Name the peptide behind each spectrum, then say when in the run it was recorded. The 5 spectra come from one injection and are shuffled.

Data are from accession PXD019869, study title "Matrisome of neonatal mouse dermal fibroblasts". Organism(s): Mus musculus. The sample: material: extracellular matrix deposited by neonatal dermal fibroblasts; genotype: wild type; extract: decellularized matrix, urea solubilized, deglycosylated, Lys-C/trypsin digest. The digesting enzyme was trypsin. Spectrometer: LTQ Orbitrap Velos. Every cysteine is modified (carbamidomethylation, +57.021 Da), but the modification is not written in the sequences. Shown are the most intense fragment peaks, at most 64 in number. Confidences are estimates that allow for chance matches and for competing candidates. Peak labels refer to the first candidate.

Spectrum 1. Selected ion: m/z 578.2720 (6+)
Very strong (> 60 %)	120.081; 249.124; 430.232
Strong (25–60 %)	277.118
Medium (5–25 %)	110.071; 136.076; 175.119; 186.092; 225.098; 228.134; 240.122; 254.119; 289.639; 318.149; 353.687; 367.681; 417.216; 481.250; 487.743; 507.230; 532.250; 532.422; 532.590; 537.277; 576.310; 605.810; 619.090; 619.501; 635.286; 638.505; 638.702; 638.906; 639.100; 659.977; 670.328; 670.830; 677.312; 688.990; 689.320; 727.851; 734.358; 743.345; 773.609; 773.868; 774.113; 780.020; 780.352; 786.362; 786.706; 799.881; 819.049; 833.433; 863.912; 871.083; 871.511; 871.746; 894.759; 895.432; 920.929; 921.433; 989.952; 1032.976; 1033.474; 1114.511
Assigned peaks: y7 2+ = 430.23 | Imm-F = 120.08 | a2 = 249.12 | b2 = 277.12 | y12 2+ = 734.36 | Imm-H = 110.07 | y15 2+ isotope = 921.43 | y16 3+ = 659.98 | y15 2+ = 920.93 | y10 2+ = 605.81 | y17 3+ isotope = 689.32 | y28 6+ 2nd isotope = 532.59 | Imm-Y = 136.08 | y13 2+ = 799.88 | internal-SH = 225.10 | internal-VQ = 228.13 | y17 2+ isotope = 1033.47 | y20 3+ = 819.05 | y18 3+ = 743.35 | y8 2+ = 487.74 | y1 = 175.12 | y17 3+ = 688.99 | y22 3+ = 871.08 | y14 2+ = 863.91 | y11 2+ isotope = 670.83 | y11 2+ = 670.33 | y9 2+ = 537.28 | internal-PGQSH = 507.23 | y28 6+ isotope = 532.42 | y28 6+ = 532.25 | y23 3+ = 894.76 | y17 2+ = 1032.98 | y18 2+ = 1114.51
Sequence: FEPGQSHAGVVQYSHNQMQEHVDMRSPNVR
Estimated confidence: almost certain
Next best: none in contention
Retention time: 40.3 min

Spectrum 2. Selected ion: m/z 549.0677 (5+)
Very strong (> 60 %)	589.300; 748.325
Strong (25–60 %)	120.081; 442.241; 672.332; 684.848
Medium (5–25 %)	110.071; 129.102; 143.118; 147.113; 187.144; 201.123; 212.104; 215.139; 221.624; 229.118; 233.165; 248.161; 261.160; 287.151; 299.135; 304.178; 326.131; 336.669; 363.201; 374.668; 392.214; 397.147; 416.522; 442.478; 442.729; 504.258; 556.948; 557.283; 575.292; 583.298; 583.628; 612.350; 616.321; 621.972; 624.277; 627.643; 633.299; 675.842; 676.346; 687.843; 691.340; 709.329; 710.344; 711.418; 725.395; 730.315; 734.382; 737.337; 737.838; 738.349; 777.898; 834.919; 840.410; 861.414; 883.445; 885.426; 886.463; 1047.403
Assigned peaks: b6 = 748.33 | y17 3+ = 589.30 | internal-RGDL = 442.24 | y13 2+ = 684.85 | Imm-F = 120.08 | y15 2+ = 777.90 | b4 = 504.26 | y16 2+ = 834.92 | y18 3+ = 627.64 | b5 = 633.30 | y12 2+ = 616.32 | y4 = 392.21 | internal-DI-CO = 201.12 | b6-H2O = 730.32 | y1 = 147.11 | internal-PN = 212.10 | y16 3+ isotope = 557.28 | b6 2+ = 374.67 | y13-H2O 2+ isotope = 676.35 | y14 2+ = 734.38 | y1-H2O = 129.10 | internal-DI = 229.12 | y17 2+ = 883.45 | Imm-H = 110.07 | y2 = 248.16 | y13-H2O 2+ = 675.84 | b2-NH3 = 287.15 | b2 = 304.18 | b7 = 861.41 | y16 3+ = 556.95 | internal-PNS = 299.14
Sequence: FRAEEDIDPNSVHSVPRGDLDGSTK
Estimated confidence: almost certain
Next best: none in contention
Retention time: 39.1 min

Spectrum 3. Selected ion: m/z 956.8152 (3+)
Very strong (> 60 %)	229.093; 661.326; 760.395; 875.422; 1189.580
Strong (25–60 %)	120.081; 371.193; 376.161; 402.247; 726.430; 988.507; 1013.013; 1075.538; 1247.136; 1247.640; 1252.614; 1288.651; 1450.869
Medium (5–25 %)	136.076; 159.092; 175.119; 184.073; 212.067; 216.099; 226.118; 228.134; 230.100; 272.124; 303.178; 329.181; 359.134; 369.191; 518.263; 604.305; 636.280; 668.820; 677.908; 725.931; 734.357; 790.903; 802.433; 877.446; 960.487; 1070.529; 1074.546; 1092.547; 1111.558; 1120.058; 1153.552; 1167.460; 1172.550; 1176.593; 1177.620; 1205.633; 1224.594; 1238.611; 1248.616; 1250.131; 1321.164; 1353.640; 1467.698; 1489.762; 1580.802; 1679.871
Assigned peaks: y11 = 1189.58 | y8 = 875.42 | y6 = 661.33 | b2 = 229.09 | y7 = 760.40 | y22 2+ isotope = 1247.64 | b3 = 376.16 | y10 = 1075.54 | y12 = 1288.65 | Imm-F = 120.08 | y3 = 402.25 | y22 2+ = 1247.14 | y9 = 988.51 | b10 = 1252.61 | y1 = 175.12 | y11-NH3 = 1172.55 | internal-DVG = 272.12 | b12 = 1467.70 | b21 2+ = 1176.59 | Imm-Y = 136.08 | y5 = 604.31 | b13 2+ = 790.90 | internal-TN = 216.10 | b2-NH3 = 212.07 | b9 = 1153.55 | internal-NL = 228.13 | b13 = 1580.80 | b12 2+ = 734.36 | internal-TNL = 329.18 | b14 = 1679.87 | b5 = 636.28 | b11-NH3 2+ = 668.82 | b3-NH3 = 359.13
Sequence: NNFPYVRDFVTNLVNSLDVGSDNIR
Estimated confidence: almost certain
Next best: none in contention
Retention time: 100.3 min

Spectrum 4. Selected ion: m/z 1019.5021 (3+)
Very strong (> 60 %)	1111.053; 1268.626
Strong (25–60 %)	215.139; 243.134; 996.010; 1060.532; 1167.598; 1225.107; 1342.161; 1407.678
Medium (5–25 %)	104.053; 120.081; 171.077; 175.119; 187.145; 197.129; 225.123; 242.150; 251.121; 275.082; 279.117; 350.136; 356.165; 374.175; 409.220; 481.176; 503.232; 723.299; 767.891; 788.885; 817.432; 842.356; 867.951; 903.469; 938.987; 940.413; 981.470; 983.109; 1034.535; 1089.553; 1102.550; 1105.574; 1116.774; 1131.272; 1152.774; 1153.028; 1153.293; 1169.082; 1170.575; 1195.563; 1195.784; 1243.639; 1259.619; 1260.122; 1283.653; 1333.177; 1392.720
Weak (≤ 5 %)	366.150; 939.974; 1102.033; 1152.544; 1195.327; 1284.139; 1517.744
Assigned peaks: y23 2+ = 1268.63 | y24 2+ = 1342.16 | b2 = 243.13 | a2 = 215.14 | y22 2+ = 1225.11 | y21 2+ = 1167.60 | y19 2+ = 1060.53 | y18 2+ = 996.01 | y25 2+ = 1407.68 | b3 = 374.18 | y16 2+ = 903.47 | Imm-F = 120.08 | b3-H2O = 356.17 | y13 2+ = 767.89 | y17 2+ = 938.99 | internal-MF-CO = 251.12 | y15 2+ = 867.95 | b23 2+ = 1260.12 | internal-MFSD = 481.18 | Imm-M = 104.05 | y20-NH3 2+ = 1102.55 | y1 = 175.12 | internal-FSD = 350.14 | internal-MF = 279.12 | y9 = 1034.54 | y3 = 409.22 | b2-H2O = 225.12 | b4-H2O = 503.23 | y14 2+ = 817.43 | b6 = 723.30 | y10 = 1105.57 | y23-H2O 2+ = 1259.62 | y13-NH3 = 1517.74 | internal-MFS = 366.15 | b20-H2O 2+ = 1102.03
Sequence: EIMFSDITENAATVSWRAPTAQVESFR
Estimated confidence: almost certain
Next best: none in contention
Retention time: 93.9 min

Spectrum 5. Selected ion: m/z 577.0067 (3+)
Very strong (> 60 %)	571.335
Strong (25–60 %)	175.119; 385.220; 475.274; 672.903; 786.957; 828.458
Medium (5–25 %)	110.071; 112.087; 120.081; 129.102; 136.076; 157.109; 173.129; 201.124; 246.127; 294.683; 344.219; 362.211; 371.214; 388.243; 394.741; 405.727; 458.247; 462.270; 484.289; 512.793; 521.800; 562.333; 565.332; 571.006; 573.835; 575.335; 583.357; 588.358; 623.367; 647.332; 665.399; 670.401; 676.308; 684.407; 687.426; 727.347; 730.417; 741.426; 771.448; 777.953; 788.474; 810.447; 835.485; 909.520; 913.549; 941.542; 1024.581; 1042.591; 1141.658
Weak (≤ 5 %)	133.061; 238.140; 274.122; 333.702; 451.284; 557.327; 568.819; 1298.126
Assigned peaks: b11 2+ = 571.34 | y1 = 175.12 | y15 2+ = 786.96 | y13 2+ = 672.90 | b8 = 828.46 | b3 = 385.22 | y4 = 475.27 | y5 = 588.36 | precursor-H2O 3+ = 571.01 | b11-H2O 2+ = 562.33 | b5 = 583.36 | y7 = 788.47 | b15 2+ = 777.95 | b10-H2O = 1024.58 | y4-NH3 = 458.25 | y7-NH3 = 771.45 | b7 = 741.43 | b10 = 1042.59 | y6-NH3 = 670.40 | b9 = 941.54 | y7 2+ = 394.74 | b8-H2O = 810.45 | y5 2+ = 294.68 | y6 = 687.43 | b4 = 484.29 | b10-H2O 2+ = 512.79 | y14 2+ = 730.42 | b10 2+ = 521.80 | y6 2+ = 344.22 | y12 2+ = 623.37 | b7-H2O 2+ = 362.21 | a9 = 913.55 | b11 = 1141.66 | internal-VT = 201.12 | internal-VT-CO = 173.13 | b6 = 684.41 | y3 = 388.24 | Imm-R-NH3 = 112.09 | y11 2+ = 573.84 | b8-H2O 2+ = 405.73 | y1-H2O = 157.11 | b9-H2O 2+ = 462.27 | b7 2+ = 371.21 | y8 2+ = 451.28 | b6-H2O 2+ = 333.70 | y4 2+ = 238.14
Sequence: RLDVVTGSLTVLSGRR
Estimated confidence: almost certain
Next best: none in contention
Retention time: 63.8 min